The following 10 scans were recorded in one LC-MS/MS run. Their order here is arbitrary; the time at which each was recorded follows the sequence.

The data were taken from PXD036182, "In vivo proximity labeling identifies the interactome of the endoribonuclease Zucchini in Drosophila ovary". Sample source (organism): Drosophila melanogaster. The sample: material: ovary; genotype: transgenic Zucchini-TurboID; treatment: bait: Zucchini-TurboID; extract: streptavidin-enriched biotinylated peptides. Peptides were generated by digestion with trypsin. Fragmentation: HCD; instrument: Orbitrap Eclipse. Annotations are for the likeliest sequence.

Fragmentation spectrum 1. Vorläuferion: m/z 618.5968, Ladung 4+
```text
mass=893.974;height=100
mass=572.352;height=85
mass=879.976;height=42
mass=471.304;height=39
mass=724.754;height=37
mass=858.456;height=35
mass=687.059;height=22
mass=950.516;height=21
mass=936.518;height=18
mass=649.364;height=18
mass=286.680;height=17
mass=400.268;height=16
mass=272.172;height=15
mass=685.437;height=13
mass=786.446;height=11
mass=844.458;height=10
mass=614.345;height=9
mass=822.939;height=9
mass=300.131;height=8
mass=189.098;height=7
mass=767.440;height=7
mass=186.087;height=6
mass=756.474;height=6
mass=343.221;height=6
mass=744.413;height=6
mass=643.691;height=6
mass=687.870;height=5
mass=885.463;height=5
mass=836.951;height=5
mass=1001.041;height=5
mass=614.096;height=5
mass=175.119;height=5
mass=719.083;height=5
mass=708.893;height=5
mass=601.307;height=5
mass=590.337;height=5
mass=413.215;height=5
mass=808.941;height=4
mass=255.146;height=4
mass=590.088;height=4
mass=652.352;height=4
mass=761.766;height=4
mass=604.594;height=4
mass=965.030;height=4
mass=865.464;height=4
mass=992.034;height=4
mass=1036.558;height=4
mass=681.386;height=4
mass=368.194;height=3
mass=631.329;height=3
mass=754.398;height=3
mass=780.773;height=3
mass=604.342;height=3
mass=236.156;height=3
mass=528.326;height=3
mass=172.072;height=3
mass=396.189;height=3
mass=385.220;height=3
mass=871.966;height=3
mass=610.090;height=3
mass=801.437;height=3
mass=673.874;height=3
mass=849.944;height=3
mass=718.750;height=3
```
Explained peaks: 172.072 b3; 175.119 y1; 186.087 internal-GQ; 236.156 y4(2+); 255.146 y2-NH3; 272.172 y2; 286.680 y5(2+); 300.131 b4; 343.221 y6(2+); 385.220 a5; 396.189 b5-NH3; 400.268 y3; 413.215 b5; 471.304 y4; 572.352 y5; 590.088 y21(4+); 590.337 y21(4+) M+1; 604.342 y22(4+); 604.594 y22(4+) M+1; 614.096 parent-H2O(4+); 614.345 parent-NH3(4+); 649.364 y17(3+); 685.437 y6; 687.059 y18(3+); 724.754 y19(3+); 756.474 y7; 767.440 y20(3+); 786.446 y21(3+); 822.939 b15(2+); 849.944 b16-NH3(2+); 858.456 b16(2+); 885.463 b17-NH3(2+); 893.974 b17(2+); 950.516 b18(2+); 965.030 y17-NH3(2+); 992.034 b19-H2O(2+); 1001.041 b19(2+); 1036.558 b20(2+)
Suggested sequence: GGGQIIPTTRRC[+57.0215]LYAAAITAKPR - 0.99
Elution time: 21.8 minutes

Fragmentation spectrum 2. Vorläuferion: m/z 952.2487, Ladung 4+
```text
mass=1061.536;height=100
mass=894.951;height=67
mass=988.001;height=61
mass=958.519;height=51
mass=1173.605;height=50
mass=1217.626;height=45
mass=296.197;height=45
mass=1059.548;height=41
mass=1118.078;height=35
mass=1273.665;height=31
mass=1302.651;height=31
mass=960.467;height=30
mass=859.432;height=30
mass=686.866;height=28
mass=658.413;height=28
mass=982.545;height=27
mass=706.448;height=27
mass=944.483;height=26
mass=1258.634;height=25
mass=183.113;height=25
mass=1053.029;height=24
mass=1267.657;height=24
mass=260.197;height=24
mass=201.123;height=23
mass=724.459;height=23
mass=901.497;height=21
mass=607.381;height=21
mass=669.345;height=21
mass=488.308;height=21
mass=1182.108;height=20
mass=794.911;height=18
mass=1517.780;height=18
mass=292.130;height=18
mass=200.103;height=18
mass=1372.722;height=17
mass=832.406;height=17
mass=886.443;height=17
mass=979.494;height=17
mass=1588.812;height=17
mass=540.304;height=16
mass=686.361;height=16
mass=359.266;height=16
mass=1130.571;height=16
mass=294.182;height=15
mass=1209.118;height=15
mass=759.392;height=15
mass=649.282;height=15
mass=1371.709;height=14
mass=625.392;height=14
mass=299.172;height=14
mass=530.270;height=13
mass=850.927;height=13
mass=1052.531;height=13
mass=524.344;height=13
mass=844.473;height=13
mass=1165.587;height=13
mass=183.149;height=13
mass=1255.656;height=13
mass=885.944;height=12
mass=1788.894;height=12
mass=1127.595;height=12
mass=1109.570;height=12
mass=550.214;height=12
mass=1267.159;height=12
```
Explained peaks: 183.113 b2-H2O; 200.103 internal-AQ; 201.123 b2; 260.197 y2; 292.130 internal-YQ; 296.197 b3-H2O; 299.172 internal-QVA; 359.266 y3; 488.308 y4; 524.344 b5; 540.304 internal-PLTVE; 550.214 internal-EEYQ; 607.381 b6-H2O; 625.392 b6; 658.413 y6; 669.345 internal-PLTVEE; 706.448 b7-H2O; 724.459 b7; 759.392 y15(2+); 794.911 y16(2+); 844.473 y8; 850.927 y17-NH3(2+); 859.432 y17(2+); 885.944 y18-H2O(2+); 886.443 y18-NH3(2+); 894.951 y18(2+); 901.497 y9; 944.483 y19(2+); 958.519 y10; 979.494 y20-NH3(2+); 982.545 b9; 988.001 y20(2+); 1052.531 y21-H2O(2+); 1053.029 y21-NH3(2+); 1061.536 y21(2+); 1109.570 y22-NH3(2+); 1118.078 y22(2+); 1127.595 b10-H2O; 1173.605 y12; 1182.108 y23(2+); 1209.118 y24-NH3(2+); 1217.626 y24(2+); 1255.656 b11-H2O; 1258.634 y25-NH3(2+); 1267.159 y25(2+); 1267.657 y25(2+) M+1; 1273.665 b11; 1302.651 y13; 1372.722 b12; 1517.780 y15; 1588.812 y16; 1788.894 y18
Suggested sequence: VTLPLTVEEYQVAQLFSVAEASKENTGGGEGIEVLK - 0.99
Elution time: 77.7 minutes

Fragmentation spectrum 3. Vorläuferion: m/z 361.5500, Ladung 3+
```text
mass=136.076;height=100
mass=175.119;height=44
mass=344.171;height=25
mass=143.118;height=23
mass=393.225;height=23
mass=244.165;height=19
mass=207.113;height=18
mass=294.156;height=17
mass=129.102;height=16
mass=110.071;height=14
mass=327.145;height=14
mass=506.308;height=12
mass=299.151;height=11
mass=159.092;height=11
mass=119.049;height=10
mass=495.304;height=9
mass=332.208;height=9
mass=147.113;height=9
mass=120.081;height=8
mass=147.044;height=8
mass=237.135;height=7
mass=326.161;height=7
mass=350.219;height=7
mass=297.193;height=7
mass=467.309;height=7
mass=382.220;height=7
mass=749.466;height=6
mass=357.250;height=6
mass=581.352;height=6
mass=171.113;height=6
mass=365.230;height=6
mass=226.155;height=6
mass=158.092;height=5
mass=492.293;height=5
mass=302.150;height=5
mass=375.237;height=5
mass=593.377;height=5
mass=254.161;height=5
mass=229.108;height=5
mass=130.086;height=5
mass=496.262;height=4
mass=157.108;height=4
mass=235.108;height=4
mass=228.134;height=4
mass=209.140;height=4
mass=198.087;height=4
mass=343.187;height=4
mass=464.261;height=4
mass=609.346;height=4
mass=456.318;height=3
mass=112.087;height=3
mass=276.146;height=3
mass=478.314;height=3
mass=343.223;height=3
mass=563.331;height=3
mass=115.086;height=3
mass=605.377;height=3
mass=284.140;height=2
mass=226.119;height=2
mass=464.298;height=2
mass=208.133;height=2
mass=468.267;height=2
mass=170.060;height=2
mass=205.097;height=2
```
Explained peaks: 110.071 imm(H); 129.102 y1-H2O; 130.086 y1-NH3; 136.076 imm(Y); 147.113 y1; 207.113 a2; 226.155 y2-H2O; 228.134 internal-AVG; 235.108 b2; 244.165 y2; 294.156 internal-GVH; 297.193 y5(2+); 350.219 internal-HVL; 357.250 y3; 375.237 y7(2+); 393.225 internal-VGVH; 456.318 y4; 593.377 y5; 749.466 y7
Suggested sequence: YAVGVHVLPK - 0.99
Elution time: 18.4 minutes

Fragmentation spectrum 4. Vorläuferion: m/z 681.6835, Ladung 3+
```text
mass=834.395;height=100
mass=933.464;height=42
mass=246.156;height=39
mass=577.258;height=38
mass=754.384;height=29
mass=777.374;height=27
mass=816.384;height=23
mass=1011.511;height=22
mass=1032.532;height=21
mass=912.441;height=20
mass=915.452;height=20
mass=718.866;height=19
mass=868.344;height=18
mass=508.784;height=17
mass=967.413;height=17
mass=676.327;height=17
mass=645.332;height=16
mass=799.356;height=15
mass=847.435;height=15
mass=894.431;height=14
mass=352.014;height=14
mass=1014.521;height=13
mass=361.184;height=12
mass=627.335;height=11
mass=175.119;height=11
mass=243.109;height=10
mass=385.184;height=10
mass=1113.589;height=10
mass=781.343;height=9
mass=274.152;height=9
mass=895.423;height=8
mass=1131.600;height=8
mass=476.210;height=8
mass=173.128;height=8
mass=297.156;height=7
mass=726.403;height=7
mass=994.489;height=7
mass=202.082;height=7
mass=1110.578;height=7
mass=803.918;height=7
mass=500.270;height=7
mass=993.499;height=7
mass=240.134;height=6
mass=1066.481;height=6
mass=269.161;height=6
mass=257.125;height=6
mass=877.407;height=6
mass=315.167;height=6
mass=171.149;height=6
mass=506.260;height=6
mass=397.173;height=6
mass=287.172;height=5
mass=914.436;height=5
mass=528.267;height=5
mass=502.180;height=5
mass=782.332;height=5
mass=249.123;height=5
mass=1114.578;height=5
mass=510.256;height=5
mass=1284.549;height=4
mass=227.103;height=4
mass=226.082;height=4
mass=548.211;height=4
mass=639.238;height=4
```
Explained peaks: 175.119 y1; 227.103 internal-PE; 243.109 internal-NQ; 246.156 y2; 257.125 b3; 361.184 y3; 385.184 b4; 476.210 y4; 528.267 internal-PESTI; 577.258 y5; 627.335 internal-PESTIV; 676.327 y6; 777.374 y7; 781.343 b8-H2O; 782.332 b8-NH3; 799.356 b8; 816.384 y8-H2O; 834.395 y8; 894.431 b9-H2O; 895.423 b9-NH3; 912.441 b9; 915.452 y9-H2O; 933.464 y9; 993.499 b10-H2O; 994.489 b10-NH3; 1011.511 b10; 1014.521 y10-H2O; 1032.532 y10; 1110.578 b11; 1113.589 y11-H2O; 1114.578 y11-NH3; 1131.600 y11
Suggested sequence: AANQPESTIVVVGTVTDDAR - 0.99
Elution time: 31.4 minutes

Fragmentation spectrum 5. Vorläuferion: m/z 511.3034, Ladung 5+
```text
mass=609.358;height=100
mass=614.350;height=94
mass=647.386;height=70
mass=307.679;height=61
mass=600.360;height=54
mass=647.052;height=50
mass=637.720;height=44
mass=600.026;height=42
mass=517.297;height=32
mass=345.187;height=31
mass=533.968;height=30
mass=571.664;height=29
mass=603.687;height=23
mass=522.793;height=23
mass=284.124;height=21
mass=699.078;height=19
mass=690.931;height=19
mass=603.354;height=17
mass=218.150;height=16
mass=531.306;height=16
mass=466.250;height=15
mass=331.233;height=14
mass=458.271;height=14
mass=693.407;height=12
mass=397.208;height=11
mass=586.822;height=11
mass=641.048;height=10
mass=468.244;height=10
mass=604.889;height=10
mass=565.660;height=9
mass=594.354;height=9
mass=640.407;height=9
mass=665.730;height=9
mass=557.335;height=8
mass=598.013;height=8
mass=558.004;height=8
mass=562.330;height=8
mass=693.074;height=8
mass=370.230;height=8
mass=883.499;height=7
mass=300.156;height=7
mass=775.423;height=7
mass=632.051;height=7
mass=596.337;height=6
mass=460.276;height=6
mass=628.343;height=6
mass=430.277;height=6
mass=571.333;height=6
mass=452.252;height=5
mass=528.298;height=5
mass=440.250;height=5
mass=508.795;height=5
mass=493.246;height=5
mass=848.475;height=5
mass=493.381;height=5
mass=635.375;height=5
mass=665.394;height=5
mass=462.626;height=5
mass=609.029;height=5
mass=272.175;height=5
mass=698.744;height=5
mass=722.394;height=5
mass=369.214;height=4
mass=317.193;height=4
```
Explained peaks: 218.150 y2; 284.124 internal-PGE; 300.156 internal-GEL; 307.679 y6(2+); 317.193 a3; 331.233 y3; 345.187 b3; 397.208 internal-LPGE; 430.277 a4; 458.271 b4; 460.276 y4; 466.250 b8(2+); 468.244 internal-PGELA; 517.297 y5; 522.793 b9(2+); 533.968 b14(3+); 571.664 b15(3+); 586.822 b10(2+); 596.337 y6-H2O; 604.889 y11(2+); 609.358 b16(3+); 614.350 y6; 628.343 b6-H2O; 640.407 y12(2+); 647.052 b17(3+); 647.386 b17(3+) M+1; 665.394 y18(3+); 665.730 y18(3+) M+1; 690.931 y13(2+); 699.078 y19(3+); 722.394 b13(2+); 848.475 b15-NH3(2+)
Suggested sequence: RSTITSREIQTAVRLLLPGELAK - 0.99
Elution time: 55.8 minutes

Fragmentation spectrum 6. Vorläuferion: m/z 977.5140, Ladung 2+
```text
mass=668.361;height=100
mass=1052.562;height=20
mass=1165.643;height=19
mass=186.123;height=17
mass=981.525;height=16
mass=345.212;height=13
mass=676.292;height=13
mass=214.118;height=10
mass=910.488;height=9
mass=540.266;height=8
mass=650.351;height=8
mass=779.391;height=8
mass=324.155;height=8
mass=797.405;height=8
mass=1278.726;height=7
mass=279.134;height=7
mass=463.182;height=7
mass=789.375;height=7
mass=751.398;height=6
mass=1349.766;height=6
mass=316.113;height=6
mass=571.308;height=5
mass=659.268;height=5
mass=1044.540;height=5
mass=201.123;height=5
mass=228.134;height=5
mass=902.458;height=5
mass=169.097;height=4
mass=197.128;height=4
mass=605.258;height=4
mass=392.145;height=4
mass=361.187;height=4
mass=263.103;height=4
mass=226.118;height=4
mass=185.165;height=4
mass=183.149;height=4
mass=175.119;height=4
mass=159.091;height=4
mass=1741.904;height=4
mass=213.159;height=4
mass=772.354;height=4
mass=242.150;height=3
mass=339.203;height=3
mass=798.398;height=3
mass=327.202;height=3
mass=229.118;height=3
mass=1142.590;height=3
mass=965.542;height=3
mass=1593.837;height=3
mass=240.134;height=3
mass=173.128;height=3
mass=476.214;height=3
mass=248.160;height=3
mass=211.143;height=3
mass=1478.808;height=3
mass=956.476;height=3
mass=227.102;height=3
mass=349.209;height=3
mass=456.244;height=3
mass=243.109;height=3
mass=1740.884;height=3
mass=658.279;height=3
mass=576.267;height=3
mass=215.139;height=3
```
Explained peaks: 186.123 a2; 214.118 b2; 227.102 internal-EP; 248.160 y2; 263.103 internal-FD; 316.113 internal-DEA; 324.155 internal-EPP; 327.202 y3-H2O; 345.212 y3; 361.187 b3; 392.145 internal-FDE; 456.244 y4-H2O; 463.182 internal-FDEA; 476.214 b4; 571.308 y5; 605.258 b5; 650.351 y6-H2O; 658.279 b6-H2O; 659.268 b6-NH3; 668.361 y6; 676.292 b6; 772.354 b7-NH3; 779.391 y7-H2O; 789.375 b7; 797.405 y7; 902.458 b8; 910.488 y8; 956.476 b9-NH3; 981.525 y9; 1044.540 b10; 1052.562 y10; 1165.643 y11; 1278.726 y12; 1349.766 y13; 1478.808 y14; 1593.837 y15
Suggested sequence: NVFDEAILAALEPPEPTK - 0.99
Elution time: 70.2 minutes

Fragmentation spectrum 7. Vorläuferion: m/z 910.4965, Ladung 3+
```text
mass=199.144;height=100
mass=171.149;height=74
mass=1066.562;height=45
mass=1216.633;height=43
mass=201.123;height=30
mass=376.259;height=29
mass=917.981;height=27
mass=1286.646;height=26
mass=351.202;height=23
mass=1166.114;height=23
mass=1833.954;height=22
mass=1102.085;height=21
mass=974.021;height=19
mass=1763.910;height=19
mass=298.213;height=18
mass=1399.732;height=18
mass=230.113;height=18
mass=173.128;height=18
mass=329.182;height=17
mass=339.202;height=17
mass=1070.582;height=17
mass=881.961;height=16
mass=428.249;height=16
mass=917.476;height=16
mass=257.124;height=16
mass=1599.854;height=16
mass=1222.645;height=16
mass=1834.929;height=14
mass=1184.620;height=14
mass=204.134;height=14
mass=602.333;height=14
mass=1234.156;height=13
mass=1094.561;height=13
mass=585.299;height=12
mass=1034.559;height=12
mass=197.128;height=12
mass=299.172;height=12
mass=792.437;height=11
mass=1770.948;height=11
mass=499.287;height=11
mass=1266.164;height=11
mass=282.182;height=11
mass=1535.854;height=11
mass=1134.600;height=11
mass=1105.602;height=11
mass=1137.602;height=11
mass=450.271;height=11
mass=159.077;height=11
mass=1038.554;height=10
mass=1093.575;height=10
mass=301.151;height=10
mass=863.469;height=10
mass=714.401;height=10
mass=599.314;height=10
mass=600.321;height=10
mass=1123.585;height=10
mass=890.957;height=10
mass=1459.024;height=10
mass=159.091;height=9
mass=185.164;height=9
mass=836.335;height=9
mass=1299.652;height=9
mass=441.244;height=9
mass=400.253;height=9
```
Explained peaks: 159.077 internal-TG; 171.149 a2; 173.128 internal-VT-CO; 199.144 b2; 201.123 internal-VT; 204.134 y2; 230.113 internal-TGA; 257.124 internal-AGQ; 298.213 b3; 299.172 internal-GQI; 301.151 internal-TGAA; 329.182 internal-VTGA; 351.202 y3; 450.271 y4; 792.437 y7; 863.469 y8; 881.961 y15(2+); 917.476 y16(2+); 917.981 y16(2+) M+1; 974.021 y17(2+); 1034.559 y19-CH4SO(2+); 1038.554 b20-H2O(2+); 1066.562 y19(2+); 1093.575 y20-NH3(2+); 1102.085 y20(2+); 1105.602 y21-CH4SO(2+); 1123.585 y10; 1137.602 y21(2+); 1166.114 y22(2+); 1216.633 y23(2+); 1266.164 y24(2+); 1286.646 y11; 1399.732 y12; 1535.854 y14-CH4SO; 1599.854 y14; 1833.954 y16
Suggested sequence: VVVTGAAGQIAYSLLYM[+15.9949]IARGEVFGK - 0.99
Elution time: 93.7 minutes

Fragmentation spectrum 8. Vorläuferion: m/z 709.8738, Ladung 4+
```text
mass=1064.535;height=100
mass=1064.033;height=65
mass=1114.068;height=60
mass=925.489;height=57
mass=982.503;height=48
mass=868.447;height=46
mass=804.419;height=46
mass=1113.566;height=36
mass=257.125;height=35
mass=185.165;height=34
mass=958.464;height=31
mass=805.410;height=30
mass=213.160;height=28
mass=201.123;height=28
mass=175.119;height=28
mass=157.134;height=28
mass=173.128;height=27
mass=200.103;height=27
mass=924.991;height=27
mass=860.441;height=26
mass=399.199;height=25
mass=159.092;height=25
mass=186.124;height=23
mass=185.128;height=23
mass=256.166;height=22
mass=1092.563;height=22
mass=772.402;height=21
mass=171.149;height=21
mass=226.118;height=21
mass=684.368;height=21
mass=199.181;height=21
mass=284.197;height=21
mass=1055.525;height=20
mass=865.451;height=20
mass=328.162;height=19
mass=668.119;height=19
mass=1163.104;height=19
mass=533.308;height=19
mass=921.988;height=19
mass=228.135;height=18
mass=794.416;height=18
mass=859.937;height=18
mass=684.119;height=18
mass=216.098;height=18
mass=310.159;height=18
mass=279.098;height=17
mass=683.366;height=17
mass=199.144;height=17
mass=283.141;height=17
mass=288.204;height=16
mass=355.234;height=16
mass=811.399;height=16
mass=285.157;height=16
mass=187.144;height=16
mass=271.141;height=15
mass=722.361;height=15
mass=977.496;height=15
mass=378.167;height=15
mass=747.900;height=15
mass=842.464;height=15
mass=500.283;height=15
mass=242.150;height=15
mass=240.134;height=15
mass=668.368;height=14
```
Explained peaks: 159.092 imm(W); 256.166 internal-AAI; 257.125 b3; 271.141 internal-AQA; 284.197 internal-AIV; 328.162 b4; 355.234 internal-AAIV; 378.167 internal-VYD; 399.199 b5; 533.308 y4; 683.366 y11(2+); 804.419 y13(2+); 859.937 y14-NH3(2+); 860.441 y14-NH3(2+) M+1; 868.447 y14(2+); 924.991 y15(2+); 925.489 y15(2+) M+1; 982.503 y16(2+); 1055.525 y17-NH3(2+); 1064.033 y17(2+); 1064.535 y17(2+) M+1; 1113.566 y18(2+); 1114.068 y18(2+) M+1; 1163.104 y19(2+)
Suggested sequence: GAQAAIVVYDIQNQDSFQRAKTWVK - 0.99
Elution time: 38.7 minutes

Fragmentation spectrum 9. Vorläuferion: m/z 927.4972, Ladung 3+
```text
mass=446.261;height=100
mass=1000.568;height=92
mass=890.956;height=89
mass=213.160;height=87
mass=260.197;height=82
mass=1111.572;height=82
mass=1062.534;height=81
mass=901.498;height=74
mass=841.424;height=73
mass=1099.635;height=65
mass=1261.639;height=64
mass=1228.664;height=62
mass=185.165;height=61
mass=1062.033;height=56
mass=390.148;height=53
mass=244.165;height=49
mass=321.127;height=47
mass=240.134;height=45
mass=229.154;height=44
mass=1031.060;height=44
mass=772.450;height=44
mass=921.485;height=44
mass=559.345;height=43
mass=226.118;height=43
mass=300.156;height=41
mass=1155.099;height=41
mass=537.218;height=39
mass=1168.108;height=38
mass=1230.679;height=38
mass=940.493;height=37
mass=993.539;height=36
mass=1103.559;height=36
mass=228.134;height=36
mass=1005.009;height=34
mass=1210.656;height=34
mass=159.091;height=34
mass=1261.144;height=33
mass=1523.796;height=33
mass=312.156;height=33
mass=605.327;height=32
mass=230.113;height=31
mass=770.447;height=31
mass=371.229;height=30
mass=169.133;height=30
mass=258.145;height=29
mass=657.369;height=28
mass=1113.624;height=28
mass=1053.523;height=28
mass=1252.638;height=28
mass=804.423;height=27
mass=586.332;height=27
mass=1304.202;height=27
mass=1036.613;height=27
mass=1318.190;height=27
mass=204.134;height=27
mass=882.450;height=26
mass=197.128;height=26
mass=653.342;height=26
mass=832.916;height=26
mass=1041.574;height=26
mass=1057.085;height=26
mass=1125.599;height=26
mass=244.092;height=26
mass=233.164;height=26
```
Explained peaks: 185.165 internal-VI-CO; 213.160 internal-VI; 230.113 internal-TQ; 240.134 internal-EK-H2O; 244.092 internal-EN; 258.145 internal-EK; 260.197 y2; 300.156 internal-IGE; 321.127 b2; 371.229 y3-H2O; 390.148 b3-H2O; 446.261 y4; 537.218 b4-H2O; 559.345 y5; 605.327 b9(2+); 653.342 b10-H2O(2+); 772.450 y7; 832.916 b13-NH3(2+); 841.424 b13(2+); 882.450 b14-NH3(2+); 890.956 b14(2+); 901.498 y8; 921.485 parent-H2O(3+); 940.493 b15(2+); 1000.568 y9; 1005.009 b16(2+); 1053.523 b17-NH3(2+); 1057.085 y18(2+); 1062.033 b17(2+); 1062.534 b17(2+) M+1; 1099.635 y10; 1111.572 b18(2+); 1113.624 y19(2+); 1168.108 b19(2+); 1210.656 y11-H2O; 1230.679 y21(2+); 1252.638 b21-NH3(2+); 1261.144 b21(2+); 1261.639 b21(2+) M+1; 1304.202 y22(2+)
Suggested sequence: [+42.0106]-MFSFLKREKNTQEVVENVIGELK - 0.99
Elution time: 70.8 minutes

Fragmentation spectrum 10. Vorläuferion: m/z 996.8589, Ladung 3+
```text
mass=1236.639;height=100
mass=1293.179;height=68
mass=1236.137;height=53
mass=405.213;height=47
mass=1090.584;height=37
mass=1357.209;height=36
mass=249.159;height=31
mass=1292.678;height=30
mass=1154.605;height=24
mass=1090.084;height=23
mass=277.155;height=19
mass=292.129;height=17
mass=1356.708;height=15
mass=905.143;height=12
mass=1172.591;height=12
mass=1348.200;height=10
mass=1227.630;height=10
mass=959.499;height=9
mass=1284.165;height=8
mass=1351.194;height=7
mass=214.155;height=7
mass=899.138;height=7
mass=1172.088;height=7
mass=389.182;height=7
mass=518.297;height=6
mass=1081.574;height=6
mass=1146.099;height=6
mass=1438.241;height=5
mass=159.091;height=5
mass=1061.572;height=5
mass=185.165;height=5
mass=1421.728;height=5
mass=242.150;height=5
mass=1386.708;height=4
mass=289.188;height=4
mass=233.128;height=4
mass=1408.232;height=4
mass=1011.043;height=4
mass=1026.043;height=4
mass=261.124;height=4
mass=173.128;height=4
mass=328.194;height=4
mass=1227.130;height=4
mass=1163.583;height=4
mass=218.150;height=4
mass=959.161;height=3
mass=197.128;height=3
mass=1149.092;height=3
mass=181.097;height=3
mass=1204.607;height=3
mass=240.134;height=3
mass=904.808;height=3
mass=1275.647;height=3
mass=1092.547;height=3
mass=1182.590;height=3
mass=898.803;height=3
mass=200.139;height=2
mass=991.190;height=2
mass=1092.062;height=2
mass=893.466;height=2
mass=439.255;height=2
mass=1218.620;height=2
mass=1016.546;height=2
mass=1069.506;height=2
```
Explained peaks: 200.139 y2-H2O; 214.155 internal-QI-CO; 218.150 y2; 242.150 internal-QI; 249.159 a2; 277.155 b2; 289.188 y3; 292.129 internal-YQ; 405.213 b3; 518.297 b4; 904.808 y23(3+); 959.161 y24(3+); 959.499 y24(3+) M+1; 991.190 parent-NH3(3+); 1011.043 y17(2+); 1061.572 y18(2+); 1069.506 y9; 1081.574 y19-NH3(2+); 1090.084 y19(2+); 1090.584 y19(2+) M+1; 1146.099 y20-NH3(2+); 1154.605 y20(2+); 1182.590 y10; 1227.130 y21-H2O(2+); 1227.630 y21-NH3(2+); 1236.137 y21(2+); 1236.639 y21(2+) M+1; 1284.165 y22-NH3(2+); 1292.678 y22(2+); 1293.179 y22(2+) M+1; 1348.200 y23-NH3(2+); 1356.708 y23(2+); 1357.209 y23(2+) M+1; 1421.728 b24(2+); 1438.241 y24(2+)
Suggested sequence: IYQIYEGTSQIQRLIISRNMYEAAK - 0.99
Elution time: 48.7 minutes